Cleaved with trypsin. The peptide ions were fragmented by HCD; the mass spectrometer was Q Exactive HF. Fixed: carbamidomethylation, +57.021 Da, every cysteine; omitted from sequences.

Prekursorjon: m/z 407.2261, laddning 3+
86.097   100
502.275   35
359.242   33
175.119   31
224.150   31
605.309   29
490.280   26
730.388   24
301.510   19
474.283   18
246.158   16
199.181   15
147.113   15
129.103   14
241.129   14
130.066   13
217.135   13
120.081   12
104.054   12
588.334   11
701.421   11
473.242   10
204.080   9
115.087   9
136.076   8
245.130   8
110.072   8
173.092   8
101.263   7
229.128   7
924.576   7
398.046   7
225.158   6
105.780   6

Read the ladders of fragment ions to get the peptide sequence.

Charge 3+ and m/z 407.2261 put the neutral mass of the precursor at 1218.656 Da.

With water plus a proton (19.018) as the starting point, the y ladder from the C-terminus reads:
y1 175.119: +156.101 = R
y2 246.158: +71.039 = A
y3 359.242: +113.084 = L/I
y4 490.280: +131.038 = M
y5 605.309: +115.029 = D
The whole peptide (MH+) lies 614.35 above the last y ion, matching a stretch that the mass alone does not identify

b series, read from the N-terminus, beginning at a proton (1.007):
b ion 502.275: +501.268 = a stretch that the mass alone does not identify
b ion 730.388: +228.113 = a mass that would fit D + L/I, or E + V, or M + P

Given the precursor mass, the b ion at 502.275 and the y ion at 605.309 break bonds that are 113.09 apart: L/I

From these steps alone: (501.268 Da)LDMLAR. L stands for leucine or isoleucine, which have the same mass.

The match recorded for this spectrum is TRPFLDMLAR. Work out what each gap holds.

The gap of 501.268 is TRPF, calculated 501.270.
Total: 1218.654 Da calculated, 1218.656 Da from the precursor.

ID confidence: 0.99
Marked peaks: 86.10: imm. L/I | 502.28: b4 | 359.24: y3 | 175.12: y1 | 605.31: y5 | 490.28: y4 | 730.39: b6 | 474.28: a4 | 246.16: y2 | 241.13: b2-17 | 217.14: PF-28 internal | 120.08: imm. F | 104.05: imm. M | 473.24: y8-17^2+ | 245.13: PF internal | 229.13: y2-17